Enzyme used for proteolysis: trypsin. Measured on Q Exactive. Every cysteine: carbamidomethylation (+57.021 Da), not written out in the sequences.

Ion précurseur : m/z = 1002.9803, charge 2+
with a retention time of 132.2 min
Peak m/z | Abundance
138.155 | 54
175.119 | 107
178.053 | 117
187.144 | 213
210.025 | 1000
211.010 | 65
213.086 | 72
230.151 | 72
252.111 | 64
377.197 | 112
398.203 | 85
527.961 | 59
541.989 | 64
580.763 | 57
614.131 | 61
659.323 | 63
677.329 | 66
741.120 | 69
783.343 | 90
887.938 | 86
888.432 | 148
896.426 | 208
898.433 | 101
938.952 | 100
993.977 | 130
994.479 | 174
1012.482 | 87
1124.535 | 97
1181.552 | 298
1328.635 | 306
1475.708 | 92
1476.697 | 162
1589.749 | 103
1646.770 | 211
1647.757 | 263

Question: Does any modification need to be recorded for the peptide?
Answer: None.

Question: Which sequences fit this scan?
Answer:
1) ETKGNFFGLDLYQDAMR (99%)

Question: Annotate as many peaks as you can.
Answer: 175.119 [y1+] | 213.086 [b2-H2O+] | 230.151 [int(TK)] | 377.197 [y3+] | 398.203 [b4-H2O+] | 659.323 [b6-H2O+] | 677.329 [b6+] | 783.343 [y6+] | 887.938 [y15++] | 888.432 [y15++ 13C] | 896.426 [y7+] | 993.977 [parent-H2O++] | 994.479 [b9+] | 1124.535 [y9+] | 1181.552 [y10+] | 1328.635 [y11+] | 1475.708 [y12+] | 1589.749 [y13+] | 1646.770 [y14+]

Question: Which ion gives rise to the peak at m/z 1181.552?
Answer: m/z 1181.552 represents y10+, namely the last 10 residues (GLDLYQDAMR), charge 1+.